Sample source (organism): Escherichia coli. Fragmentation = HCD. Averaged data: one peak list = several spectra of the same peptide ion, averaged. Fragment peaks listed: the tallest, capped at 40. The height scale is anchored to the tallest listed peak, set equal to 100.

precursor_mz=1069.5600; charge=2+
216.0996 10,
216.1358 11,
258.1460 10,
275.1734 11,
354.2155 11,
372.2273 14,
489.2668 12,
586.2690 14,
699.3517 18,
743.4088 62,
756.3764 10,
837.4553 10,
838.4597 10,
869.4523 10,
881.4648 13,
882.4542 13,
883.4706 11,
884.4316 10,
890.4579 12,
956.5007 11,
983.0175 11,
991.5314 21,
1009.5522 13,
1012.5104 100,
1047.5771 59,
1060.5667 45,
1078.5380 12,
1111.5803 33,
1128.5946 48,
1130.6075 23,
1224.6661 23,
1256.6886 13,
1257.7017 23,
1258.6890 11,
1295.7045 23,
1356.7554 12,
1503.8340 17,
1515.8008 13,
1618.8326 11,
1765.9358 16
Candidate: SKIF[Nitro]DFVKPGVITGDDVQK (good, 90%)
PTMs: nitration on F4 | Elemental formula: C96H152N24O31 | Residues the ladder does not order: S1-K2, I3-V7, P9-D15, D16-V17, Q18-K19
Identified fragments: 275.1734: y2, 489.2668: y4, 1128.5946: y11, 1256.6886: y12, 216.1358: b2, 258.1460: y2-17, 956.5007: y9-18, 1111.5803: y11-17, 743.4088: y14-17^2, 1060.5667: precursor-18^2